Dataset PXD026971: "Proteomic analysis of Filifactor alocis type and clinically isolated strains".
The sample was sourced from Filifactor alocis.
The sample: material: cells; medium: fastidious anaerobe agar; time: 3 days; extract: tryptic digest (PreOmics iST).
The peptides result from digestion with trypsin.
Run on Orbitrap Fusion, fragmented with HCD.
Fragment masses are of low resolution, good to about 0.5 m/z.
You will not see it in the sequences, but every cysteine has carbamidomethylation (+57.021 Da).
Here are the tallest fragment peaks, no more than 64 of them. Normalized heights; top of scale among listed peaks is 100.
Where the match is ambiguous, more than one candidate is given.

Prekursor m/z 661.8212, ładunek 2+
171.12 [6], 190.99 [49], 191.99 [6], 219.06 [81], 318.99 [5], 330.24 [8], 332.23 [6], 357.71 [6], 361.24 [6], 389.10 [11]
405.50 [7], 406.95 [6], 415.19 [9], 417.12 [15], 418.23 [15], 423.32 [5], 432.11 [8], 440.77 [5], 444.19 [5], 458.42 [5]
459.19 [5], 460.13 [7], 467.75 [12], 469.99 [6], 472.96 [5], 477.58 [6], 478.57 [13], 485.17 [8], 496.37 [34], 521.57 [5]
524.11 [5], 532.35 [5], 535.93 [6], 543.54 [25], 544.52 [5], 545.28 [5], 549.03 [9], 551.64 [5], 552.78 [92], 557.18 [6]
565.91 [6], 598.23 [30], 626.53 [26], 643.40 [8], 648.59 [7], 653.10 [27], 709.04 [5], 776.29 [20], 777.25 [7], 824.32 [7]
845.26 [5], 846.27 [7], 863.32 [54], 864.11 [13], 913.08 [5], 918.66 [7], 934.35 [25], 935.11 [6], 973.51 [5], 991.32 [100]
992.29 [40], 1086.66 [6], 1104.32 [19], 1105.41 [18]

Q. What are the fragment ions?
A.
mz,ion
417.12,y3 +NRK
776.29,y6 +DED
863.32,y7 +S
934.35,y8 +A
467.75,y8 2+
991.32,y9 +G
496.37,y9 2+
1104.32,y10 +L
552.78,y10 2+
626.53,y11 2+ +F
219.06,b2 +AF
332.23,b3 +L
389.10,b4 +G
460.13,b5 +A
845.26,y7-H2O
846.27,y7-NH3
190.99,a2
361.24,a4
432.11,y7 2+ or a5
777.25,y6 M+1
992.29,y9 M+1

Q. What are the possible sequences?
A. AFLGASDEDNRK
ID confidence: 99%
Also possible: none

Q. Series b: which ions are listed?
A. b2, b3, b4 and b5.

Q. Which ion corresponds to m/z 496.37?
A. mz=496.37; ion=y9 2+; description=the last 9 residues (GASDEDNRK), charge 2+

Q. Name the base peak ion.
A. For m/z 991.32, the assignment is y9: the last 9 residues (GASDEDNRK), charge 1+.